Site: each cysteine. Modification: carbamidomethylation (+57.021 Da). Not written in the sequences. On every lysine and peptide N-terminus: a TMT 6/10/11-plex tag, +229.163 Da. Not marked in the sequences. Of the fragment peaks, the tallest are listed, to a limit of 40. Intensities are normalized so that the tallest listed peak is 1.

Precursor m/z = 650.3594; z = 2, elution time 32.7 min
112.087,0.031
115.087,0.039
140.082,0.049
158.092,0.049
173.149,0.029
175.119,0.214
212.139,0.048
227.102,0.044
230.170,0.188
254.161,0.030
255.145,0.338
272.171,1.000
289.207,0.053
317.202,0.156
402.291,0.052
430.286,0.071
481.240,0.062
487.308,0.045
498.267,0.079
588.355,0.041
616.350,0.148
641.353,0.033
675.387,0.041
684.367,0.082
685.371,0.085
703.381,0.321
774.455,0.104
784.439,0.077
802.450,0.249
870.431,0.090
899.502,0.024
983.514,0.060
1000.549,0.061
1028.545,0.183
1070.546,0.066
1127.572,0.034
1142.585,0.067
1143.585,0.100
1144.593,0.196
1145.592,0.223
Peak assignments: 175.12: y1+, 272.17: y2+, 498.27: y4+, 684.37: y6+, 870.43: y8+, 983.51: y9+, 317.20: b1+, 430.29: b2+, 487.31: b3+, 616.35: b4+, 703.38: b5+, 802.45: b6+, 899.50: b7+, 1028.55: b8+, 158.09: y1-NH3+, 254.16: y2-H2O+, 255.15: y2-NH3+, 481.24: y4-NH3+, 685.37: b5-H2O+, 784.44: b6-H2O+, 289.21: a1+, 402.29: a2+, 588.36: a4+, 675.39: a5+, 774.46: a6+, 1000.55: a8+, 641.35: precursor-H2O++, 227.10: internal PE, 112.09: imm R-NH3, 230.17: intact tag
Call: SIGESVPEPR
Chance of being right: 0.99
Not ruled out: none close
PTMs: only the fixed ones | Calculated mass: 1298.7033 Da | Precursor error: +0.7 ppm | Backbone bonds with an ion: 9 of 9 | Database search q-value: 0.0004

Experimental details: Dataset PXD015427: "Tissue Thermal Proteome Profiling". The sample was prepared from Rattus norvegicus. Heated tissue or blood lysates processed with modified SP3, trypsin digestion, TMT10 labelling; shotgun LC-MS/MS on Q Exactive and Orbitrap Fusion Lumos. The sample was digested using trypsin. Fragmentation mode: HCD.